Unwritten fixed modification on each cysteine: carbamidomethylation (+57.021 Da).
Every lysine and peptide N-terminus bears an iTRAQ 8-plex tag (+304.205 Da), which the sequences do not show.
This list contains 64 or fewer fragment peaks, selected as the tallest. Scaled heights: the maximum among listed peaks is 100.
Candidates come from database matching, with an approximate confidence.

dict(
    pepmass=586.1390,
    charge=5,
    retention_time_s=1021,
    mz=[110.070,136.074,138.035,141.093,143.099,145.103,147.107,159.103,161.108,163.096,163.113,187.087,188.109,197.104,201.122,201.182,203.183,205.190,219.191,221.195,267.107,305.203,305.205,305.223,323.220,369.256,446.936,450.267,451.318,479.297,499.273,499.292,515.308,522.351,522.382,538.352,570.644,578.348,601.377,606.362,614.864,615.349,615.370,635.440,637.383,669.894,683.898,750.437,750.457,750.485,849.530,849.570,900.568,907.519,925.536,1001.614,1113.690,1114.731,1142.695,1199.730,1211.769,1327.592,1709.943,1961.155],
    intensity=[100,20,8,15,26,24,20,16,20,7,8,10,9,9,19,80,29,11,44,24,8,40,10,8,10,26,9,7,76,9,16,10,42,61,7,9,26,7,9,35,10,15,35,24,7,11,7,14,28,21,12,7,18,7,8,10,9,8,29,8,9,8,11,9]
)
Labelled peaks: y1 451.318, y2 522.351, y3 637.383, b1^2 369.256, b2 900.568, b3^2 479.297, b9 1961.155, imm. Y 136.074
Best hit: KYGLLSKEEAEEDAK (99%)
Chemical formula: C102[13C]28H216N30[15N]4O40
Calculated mass: 2925.6734 Da

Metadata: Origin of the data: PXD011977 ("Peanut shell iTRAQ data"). The sample comes from Arachis hypogaea. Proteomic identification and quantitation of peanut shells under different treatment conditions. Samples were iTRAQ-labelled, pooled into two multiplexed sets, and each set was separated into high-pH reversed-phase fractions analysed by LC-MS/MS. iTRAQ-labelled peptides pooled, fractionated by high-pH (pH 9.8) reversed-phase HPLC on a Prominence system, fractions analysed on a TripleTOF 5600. The sample: run type: fraction series; material: shell; extract: high-pH reversed-phase peptide fraction; itraq channels: mixed treatment conditions. Digestion protease: trypsin. The measurements were made on TripleTOF 5600.